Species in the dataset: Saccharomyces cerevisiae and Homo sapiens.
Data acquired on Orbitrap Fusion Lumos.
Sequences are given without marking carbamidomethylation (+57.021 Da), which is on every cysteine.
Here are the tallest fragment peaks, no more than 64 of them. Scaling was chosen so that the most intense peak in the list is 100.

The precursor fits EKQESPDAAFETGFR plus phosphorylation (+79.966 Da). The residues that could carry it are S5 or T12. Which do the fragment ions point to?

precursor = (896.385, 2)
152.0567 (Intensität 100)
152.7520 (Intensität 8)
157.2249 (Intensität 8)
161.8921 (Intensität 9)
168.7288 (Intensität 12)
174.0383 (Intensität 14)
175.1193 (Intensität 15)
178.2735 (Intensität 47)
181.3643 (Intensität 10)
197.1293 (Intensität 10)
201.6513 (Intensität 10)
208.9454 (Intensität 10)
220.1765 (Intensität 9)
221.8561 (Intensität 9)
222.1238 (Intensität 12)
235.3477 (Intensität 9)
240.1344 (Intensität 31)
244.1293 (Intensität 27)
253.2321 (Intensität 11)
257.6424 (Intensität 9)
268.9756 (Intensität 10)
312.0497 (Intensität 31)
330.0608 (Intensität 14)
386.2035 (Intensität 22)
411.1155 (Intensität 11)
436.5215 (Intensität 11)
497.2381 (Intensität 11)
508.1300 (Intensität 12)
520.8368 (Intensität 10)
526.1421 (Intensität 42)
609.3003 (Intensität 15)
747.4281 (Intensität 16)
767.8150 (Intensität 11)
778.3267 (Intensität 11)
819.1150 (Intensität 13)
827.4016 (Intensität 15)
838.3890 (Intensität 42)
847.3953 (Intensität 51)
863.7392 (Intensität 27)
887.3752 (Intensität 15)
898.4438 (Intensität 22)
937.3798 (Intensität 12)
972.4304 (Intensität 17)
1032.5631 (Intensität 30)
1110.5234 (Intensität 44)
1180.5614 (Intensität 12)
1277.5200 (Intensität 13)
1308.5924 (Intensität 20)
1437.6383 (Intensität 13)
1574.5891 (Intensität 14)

Site: S5. Peptide: EKQES(+79.97)PDAAFETGFR. The signal assigned to y7 at 827.4016, y8 at 898.4438 and y10 at 1110.5234 is compatible with S5 and not with T12.

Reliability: 99%
Labelled peaks: 847.3953 (parent-H3PO4^2+); 1110.5234 (y10); 240.1344 (b2-H2O); 386.2035 (b3); 898.4438 (y8); 1308.5924 (y12-H3PO4); 827.4016 (y7); 175.1193 (y1); 887.3752 (parent-H2O^2+); 609.3003 (y5); 1277.5200 (y11); 497.2381 (b4-H2O); 767.8150 (y13^2+)